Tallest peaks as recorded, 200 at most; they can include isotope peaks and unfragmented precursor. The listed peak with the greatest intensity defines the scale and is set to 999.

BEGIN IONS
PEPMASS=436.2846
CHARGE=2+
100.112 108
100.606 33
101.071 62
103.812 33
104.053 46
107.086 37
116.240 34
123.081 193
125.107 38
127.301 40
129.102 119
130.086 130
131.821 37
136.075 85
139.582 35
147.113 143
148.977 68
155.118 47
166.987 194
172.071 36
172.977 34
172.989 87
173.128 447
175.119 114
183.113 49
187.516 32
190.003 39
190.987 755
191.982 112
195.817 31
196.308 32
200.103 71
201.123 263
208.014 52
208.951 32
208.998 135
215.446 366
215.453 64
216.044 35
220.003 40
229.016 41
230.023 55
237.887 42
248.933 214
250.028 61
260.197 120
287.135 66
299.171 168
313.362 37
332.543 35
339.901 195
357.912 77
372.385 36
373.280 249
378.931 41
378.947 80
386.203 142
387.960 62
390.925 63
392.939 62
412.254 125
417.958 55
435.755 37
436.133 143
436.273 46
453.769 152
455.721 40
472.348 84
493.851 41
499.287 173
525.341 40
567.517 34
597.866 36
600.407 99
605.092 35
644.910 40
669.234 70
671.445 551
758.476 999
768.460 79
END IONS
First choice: LSAQVLLK (99%)
Modified residues: none
Chemical formula: C40H74N10O11
Monoisotopic mass: 870.5539 Da
Mass error: +0.9 ppm
Share of listed intensity explained: 44%
Source protein: DNA-directed RNA polymerase subunit beta (rpoB, P77965)
Residues: 175-182
Neutral mass: 870.555 Da
Annotation: 758.476 y7, 671.445 y6, 173.128 a2, 201.123 b2, 373.280 y3, 499.287 b5, 299.171 int AQV, 147.113 y1, 386.203 int SAQV, 130.086 y1-17, 412.254 int AQVL, 260.197 y2, 129.102 y1-18, 600.407 y5, 472.348 y4, 287.135 int SAQ, 101.071 imm(Q), 183.113 b2-18

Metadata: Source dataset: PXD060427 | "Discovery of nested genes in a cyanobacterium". Sample species: Synechocystis sp. PCC 6803. Sample details: strain: PCC 6803 wild type; material: cells; genotype: wild type carrying rhamnose-inducible FLAG-tagged protein plasmid; medium: CD medium, high-density cultivation; time: 24 h after rhamnose induction; extract: anti-FLAG co-immunoprecipitation eluate. Digestion was done with trypsin. The experiment used Q Exactive HF as its mass spectrometer. Processing: isotope clusters collapsed and converted to charge 1; other peaks left as measured.